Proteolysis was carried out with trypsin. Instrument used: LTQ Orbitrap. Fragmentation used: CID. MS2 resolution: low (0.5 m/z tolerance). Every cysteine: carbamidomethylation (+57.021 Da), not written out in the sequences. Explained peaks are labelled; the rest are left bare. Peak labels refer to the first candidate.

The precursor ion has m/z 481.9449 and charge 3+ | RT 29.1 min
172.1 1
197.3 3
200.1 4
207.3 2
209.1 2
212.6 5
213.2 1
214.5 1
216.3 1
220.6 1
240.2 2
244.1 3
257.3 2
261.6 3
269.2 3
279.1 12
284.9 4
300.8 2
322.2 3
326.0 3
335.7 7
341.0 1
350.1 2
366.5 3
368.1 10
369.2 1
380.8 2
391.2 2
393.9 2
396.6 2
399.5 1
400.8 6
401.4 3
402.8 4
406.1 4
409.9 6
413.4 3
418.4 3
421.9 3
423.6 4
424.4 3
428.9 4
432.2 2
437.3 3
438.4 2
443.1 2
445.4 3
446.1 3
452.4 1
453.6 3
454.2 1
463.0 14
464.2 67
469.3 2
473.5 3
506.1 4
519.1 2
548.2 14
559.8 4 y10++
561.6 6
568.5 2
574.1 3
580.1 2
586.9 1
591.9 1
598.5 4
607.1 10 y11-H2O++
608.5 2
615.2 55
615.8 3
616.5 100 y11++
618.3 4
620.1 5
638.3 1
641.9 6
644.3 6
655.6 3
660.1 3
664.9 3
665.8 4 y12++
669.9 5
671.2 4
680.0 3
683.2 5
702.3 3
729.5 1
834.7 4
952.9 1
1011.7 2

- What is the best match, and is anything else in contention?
  IVLCTGRPFPGVK
Estimated confidence: highly likely

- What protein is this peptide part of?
  Sugar-phosphatase (C8U37_11727, A0A2T5IF16), residues 39 to 51.